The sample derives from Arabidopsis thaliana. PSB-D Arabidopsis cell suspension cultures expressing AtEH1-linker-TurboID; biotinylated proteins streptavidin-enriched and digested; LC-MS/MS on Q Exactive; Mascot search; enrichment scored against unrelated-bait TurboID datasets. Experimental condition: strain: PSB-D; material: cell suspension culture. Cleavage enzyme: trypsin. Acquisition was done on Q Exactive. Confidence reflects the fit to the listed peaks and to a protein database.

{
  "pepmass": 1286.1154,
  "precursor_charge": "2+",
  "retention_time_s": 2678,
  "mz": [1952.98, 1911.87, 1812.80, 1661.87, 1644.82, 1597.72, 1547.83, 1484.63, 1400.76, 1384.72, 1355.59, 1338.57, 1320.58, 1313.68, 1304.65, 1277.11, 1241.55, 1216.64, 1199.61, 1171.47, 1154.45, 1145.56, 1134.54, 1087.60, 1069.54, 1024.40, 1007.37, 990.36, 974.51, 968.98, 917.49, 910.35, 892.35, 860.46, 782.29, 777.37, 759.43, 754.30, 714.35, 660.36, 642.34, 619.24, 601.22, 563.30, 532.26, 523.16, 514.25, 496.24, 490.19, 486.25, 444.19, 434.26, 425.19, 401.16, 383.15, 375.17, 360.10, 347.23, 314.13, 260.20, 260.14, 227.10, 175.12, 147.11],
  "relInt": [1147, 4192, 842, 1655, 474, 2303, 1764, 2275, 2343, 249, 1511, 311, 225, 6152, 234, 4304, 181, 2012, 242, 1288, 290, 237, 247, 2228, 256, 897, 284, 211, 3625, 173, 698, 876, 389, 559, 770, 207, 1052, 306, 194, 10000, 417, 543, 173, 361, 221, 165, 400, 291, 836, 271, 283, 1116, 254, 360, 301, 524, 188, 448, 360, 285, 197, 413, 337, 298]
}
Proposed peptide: KMDDEYQNFLAELGGTVPESSLK
How sure: very strong, 99%
Elemental formula: C112H175N27O40S; Theoretical neutral mass: 2570.2210 Da; Precursor mass error: -1.9 ppm; Share of listed intensity explained: 84%; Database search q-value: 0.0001; Order taken from the database: K1-M2, L10-A11
Peaks accounted for: [(147.11, "y1+"), (260.20, "y2+"), (347.23, "y3+"), (434.26, "y4+"), (563.30, "y5+"), (660.36, "y6+"), (759.43, "y7+"), (860.46, "y8+"), (917.49, "y9+"), (974.51, "y10+"), (1087.60, "y11+"), (1216.64, "y12+"), (1400.76, "y14+"), (1547.83, "y15+"), (1661.87, "y16+"), (1952.98, "y18+"), (260.14, "b2+"), (375.17, "b3+"), (490.19, "b4+"), (619.24, "b5+"), (782.29, "b6+"), (910.35, "b7+"), (1024.40, "b8+"), (1171.47, "b9+"), (1355.59, "b11+"), (1484.63, "b12+"), (1597.72, "b13+"), (1812.80, "b16+"), (1911.87, "b17+"), (642.34, "y6-H2O+"), (1199.61, "y12-NH3+"), (1644.82, "y16-NH3+"), (601.22, "b5-H2O+"), (892.35, "b7-H2O+"), (1007.37, "b8-NH3+"), (1154.45, "b9-NH3+"), (1338.57, "b11-NH3+"), (754.30, "a6+"), (1277.11, "prec-H2O++"), (227.10, "int PE"), (314.13, "int PES"), (360.10, "int DDE"), (401.16, "int PESS"), (514.25, "int PESSL"), (523.16, "int DDEY")]